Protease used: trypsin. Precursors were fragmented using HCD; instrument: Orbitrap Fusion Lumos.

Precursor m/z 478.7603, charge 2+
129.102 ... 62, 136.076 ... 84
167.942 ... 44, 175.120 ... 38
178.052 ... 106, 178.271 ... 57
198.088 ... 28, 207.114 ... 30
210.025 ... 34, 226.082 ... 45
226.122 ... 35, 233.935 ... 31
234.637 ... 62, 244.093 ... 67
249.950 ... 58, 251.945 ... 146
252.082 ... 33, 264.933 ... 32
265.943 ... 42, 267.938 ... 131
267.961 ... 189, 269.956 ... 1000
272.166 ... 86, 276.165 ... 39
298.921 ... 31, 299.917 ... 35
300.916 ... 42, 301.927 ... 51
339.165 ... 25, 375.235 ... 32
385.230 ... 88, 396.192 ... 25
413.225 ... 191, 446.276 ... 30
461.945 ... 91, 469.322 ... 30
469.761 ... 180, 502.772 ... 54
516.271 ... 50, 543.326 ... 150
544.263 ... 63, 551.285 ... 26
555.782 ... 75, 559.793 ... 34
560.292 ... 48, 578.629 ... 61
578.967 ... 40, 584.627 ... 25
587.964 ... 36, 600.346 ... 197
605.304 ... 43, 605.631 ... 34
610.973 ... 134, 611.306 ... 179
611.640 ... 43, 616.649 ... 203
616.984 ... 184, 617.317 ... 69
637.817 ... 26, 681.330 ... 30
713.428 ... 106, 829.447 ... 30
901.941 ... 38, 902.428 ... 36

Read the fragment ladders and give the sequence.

From precursor m/z 478.7603 and charge 2+, the neutral mass comes to 955.506 Da.

y series, C-terminal residue first, counted from water plus a proton (19.018):
y1 175.120: +156.102 = R
y2 276.165: +101.045 = T
y3 375.235: +99.070 = V
y4 446.276: +71.041 = A
y5 543.326: +97.050 = P
y6 600.346: +57.020 = G
y7 713.428: +113.082 = L/I
Delta mass, final y ion to intact peptide (MH+): 243.09 = perhaps D + Q, or E + N, or G + W (order unknown)

That gives [gap 243.09]LGPAVTR; these steps do not settle the rest. Mass does not tell L from I, so L stands for either.

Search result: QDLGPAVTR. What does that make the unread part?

Gap 243.09 -> QD (243.086)
Its calculated mass is 955.509 Da, and the precursor gives 955.506.

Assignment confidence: confident, 99%
Fragment matches: 175.12 is y1; 276.17 is y2; 375.24 is y3; 446.28 is y4; 543.33 is y5; 272.17 is y5++; 600.35 is y6; 713.43 is y7; 244.09 is b2; 226.08 is b2-H2O; 339.17 is b3-H2O; 396.19 is b4-H2O; 469.76 is precursor-H2O++